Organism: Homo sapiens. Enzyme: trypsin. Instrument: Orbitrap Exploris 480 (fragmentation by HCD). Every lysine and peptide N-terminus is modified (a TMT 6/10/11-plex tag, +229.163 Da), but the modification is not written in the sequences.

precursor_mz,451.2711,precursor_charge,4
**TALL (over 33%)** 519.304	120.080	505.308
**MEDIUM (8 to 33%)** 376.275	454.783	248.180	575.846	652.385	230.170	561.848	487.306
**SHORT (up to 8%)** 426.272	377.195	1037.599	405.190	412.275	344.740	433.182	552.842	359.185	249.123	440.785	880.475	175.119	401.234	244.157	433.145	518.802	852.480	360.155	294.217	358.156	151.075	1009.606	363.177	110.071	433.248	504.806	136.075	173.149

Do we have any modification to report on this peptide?
No reportable modification.

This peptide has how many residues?
The peptide has 9 residues.

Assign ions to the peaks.
120.080: immonium F; 136.075: immonium Y; 230.170: whole tag; 244.157: y2-H2O++; 294.217: b1++; 344.740: b2++; 376.275: y1+; 426.272: b3++; 454.783: b4++; 487.306: y2-H2O+; 519.304: b5++; 575.846: b6++; 652.385: y3+; 1009.606: a5+; 1037.599: b5+

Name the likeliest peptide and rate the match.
{"KTYGEIFEK": 0.99}

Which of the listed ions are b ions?
b1, b2, b3, b4, b5 and b6.

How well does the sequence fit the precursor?
The calculated m/z equals 451.2721; accordingly, the error equals -2.3 ppm.

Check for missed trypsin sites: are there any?
1 (after K1).